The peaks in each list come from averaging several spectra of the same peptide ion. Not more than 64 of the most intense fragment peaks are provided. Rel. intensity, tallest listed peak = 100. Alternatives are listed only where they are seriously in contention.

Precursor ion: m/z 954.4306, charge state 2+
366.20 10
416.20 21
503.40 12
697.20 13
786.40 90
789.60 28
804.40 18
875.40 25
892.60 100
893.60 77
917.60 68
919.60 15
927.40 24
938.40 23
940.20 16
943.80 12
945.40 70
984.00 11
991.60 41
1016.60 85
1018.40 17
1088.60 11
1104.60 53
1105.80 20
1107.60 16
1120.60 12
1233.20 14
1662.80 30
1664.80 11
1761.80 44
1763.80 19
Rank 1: (ac)-DDEETTALVCDNGSGLVK
How sure: strong, 90%
Modified residues: acetylation on the N-terminus
Order taken from the database: D1-A7, D11-G13, G15-L16
Interpreted peaks: 416.20 = y4; 503.40 = y5; 786.40 = b7-H2O; 789.60 = y8; 804.40 = b7; 875.40 = y9-NH3; 892.60 = y9; 917.60 = b8; 945.40 = p-H2O++; 991.60 = y10; 1016.60 = b9; 1104.60 = y11; 1662.80 = b16; 1761.80 = b17

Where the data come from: Sample organism: Danio rerio. Precursors were fragmented using CID. Low-resolution MS/MS; allow 0.5 m/z on fragment masses.